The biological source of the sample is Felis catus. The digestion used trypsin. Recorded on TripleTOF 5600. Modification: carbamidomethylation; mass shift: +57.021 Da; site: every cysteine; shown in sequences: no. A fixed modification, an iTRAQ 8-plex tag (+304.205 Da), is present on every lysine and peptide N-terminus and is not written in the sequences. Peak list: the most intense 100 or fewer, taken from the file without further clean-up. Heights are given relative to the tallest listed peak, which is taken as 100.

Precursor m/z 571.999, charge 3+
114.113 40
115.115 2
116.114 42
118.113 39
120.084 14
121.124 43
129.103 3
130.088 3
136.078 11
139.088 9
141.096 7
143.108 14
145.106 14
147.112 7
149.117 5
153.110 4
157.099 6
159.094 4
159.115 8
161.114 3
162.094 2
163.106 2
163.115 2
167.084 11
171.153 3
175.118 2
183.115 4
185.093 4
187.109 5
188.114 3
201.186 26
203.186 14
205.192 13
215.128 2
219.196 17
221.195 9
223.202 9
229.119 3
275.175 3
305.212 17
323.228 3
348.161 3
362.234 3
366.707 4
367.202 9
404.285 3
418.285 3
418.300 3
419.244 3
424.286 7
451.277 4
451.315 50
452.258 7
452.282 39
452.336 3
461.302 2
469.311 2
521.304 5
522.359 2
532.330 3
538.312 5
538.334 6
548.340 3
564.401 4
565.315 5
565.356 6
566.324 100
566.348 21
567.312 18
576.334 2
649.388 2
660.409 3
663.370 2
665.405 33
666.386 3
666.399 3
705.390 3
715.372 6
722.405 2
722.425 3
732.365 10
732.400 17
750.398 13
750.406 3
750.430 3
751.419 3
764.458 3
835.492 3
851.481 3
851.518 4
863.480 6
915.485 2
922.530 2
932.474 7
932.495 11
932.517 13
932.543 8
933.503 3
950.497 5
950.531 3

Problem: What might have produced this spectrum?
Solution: FNPSLSVVDK
Reliability: 99%

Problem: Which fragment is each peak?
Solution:
114.113: tag reporter
115.115: tag reporter
116.114: tag reporter
118.113: tag reporter
305.212: cleaved tag
424.286: a(1)
451.315: y(1)
452.282: b(1)
538.334: a(2)
548.340: y(2)-H2O
566.324: b(2)
566.348: y(2)
663.370: b(3)
665.405: y(3)
732.400: b(4)-H2O
750.406: b(4)
835.492: a(5)
851.518: y(5)
863.480: b(5)
922.530: a(6)
932.517: b(6)-H2O
950.531: b(6)